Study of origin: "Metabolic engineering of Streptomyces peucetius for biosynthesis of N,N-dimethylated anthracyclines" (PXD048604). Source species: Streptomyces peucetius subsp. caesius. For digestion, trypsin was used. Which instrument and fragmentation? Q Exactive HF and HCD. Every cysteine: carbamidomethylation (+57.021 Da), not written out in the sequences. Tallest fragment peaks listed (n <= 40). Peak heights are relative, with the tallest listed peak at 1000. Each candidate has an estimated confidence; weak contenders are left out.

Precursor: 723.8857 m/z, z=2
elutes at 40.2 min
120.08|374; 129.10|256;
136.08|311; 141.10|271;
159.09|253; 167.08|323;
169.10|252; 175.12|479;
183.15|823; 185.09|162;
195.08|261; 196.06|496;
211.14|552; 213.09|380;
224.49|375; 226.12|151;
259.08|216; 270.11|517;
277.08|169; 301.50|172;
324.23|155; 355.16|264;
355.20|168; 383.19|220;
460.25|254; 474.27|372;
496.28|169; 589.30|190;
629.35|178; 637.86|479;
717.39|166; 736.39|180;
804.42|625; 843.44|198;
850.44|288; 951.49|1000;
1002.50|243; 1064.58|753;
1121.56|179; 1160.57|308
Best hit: GDPILFSKDEGIR
Probability correct: 99%
Also possible: none close
Calculated monoisotopic mass: 1445.7514 Da; Precursor mass error: +3.7 ppm; Bonds covered: 9 of 12; Source protein: Probable acetyl-CoA acetyltransferase (OGH68_25190, A0ABY6IBR1); Protein positions: 214-226; Species: Streptomyces peucetius; Precursor neutral mass: 1445.757 Da; Order not fixed by the main ion series: G1-D2, E10-I12
What each peak is: y8 951.49, int. PI-CO 183.15, y9 1064.58, y7 804.42, int. PI 211.14, b3 270.11, y11^2 637.86, y1 175.12, int. DP 213.09, imm(F) 120.08, y4 474.27, b4 383.19, y5 589.30, y11-NH3^2 629.35, b5 496.28, y6 717.39, int. DP-CO 185.09, int. PIL 324.23